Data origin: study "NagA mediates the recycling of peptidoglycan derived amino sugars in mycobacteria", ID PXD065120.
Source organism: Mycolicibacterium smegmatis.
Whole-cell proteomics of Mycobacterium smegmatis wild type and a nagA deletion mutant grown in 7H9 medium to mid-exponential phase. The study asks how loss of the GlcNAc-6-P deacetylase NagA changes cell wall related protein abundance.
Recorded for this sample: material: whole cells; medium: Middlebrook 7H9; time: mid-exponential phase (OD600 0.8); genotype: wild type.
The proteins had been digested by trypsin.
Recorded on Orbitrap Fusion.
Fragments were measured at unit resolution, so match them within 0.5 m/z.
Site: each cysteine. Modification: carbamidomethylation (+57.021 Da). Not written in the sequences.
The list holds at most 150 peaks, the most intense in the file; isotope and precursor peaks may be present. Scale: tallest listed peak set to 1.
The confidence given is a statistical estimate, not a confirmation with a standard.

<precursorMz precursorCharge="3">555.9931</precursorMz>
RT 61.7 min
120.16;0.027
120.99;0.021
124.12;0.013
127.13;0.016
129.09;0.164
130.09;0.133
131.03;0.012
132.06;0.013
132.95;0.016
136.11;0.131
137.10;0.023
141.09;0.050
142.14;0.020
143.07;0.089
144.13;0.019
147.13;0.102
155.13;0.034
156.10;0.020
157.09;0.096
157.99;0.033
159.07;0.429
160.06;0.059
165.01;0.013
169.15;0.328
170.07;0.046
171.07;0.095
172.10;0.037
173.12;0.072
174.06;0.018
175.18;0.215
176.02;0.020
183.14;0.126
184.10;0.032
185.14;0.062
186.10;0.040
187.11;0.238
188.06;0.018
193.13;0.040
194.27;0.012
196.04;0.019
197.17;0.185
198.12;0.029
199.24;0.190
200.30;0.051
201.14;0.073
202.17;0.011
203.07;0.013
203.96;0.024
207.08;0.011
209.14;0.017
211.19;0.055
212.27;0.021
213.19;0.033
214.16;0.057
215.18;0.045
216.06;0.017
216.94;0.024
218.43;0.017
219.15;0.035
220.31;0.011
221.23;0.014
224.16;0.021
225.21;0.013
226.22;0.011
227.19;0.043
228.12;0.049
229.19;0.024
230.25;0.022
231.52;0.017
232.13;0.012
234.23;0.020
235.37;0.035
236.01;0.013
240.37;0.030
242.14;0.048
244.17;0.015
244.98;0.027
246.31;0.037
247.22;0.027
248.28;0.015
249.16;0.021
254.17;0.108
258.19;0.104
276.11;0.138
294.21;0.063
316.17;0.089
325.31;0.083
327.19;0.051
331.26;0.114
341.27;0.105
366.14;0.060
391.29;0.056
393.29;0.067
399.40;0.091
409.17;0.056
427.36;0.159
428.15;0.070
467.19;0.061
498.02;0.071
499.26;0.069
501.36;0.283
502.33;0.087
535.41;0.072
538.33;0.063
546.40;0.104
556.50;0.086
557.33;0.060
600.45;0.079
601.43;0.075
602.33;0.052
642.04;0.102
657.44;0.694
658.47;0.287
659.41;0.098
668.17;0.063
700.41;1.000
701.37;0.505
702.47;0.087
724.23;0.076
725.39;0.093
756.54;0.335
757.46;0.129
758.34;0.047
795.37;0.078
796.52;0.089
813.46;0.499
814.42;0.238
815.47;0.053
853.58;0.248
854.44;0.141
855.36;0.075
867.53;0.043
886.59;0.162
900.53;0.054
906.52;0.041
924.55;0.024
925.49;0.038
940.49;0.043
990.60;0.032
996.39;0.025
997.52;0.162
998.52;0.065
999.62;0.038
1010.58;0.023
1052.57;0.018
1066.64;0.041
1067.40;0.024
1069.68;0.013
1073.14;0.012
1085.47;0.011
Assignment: IREVSDIPVGVGLGVR (99%)
Elemental formula: C73H128N22O22
Theoretical neutral mass: 1664.9574 Da
Error: +0.1 ppm
Intensity explained: 41%
Backbone bonds with an ion: 9 of 15
Organism: Mycolicibacterium smegmatis
Precursor neutral mass: 1664.957 Da
Peaks accounted for:
ion	m/z
y1	175.18
y3	331.26
y5	501.36
y6	600.45
y7	657.44
y8	756.54
y9	853.58
b3	399.40
b6	700.41
b7	813.46
b10	1066.64
b7-NH3	796.52
y9++ or y4-NH3	427.36
y5 isotope	502.33
y7 isotope	658.47
b6 isotope	701.37
y8 isotope	757.46
b7 isotope	814.42
y9 isotope	854.44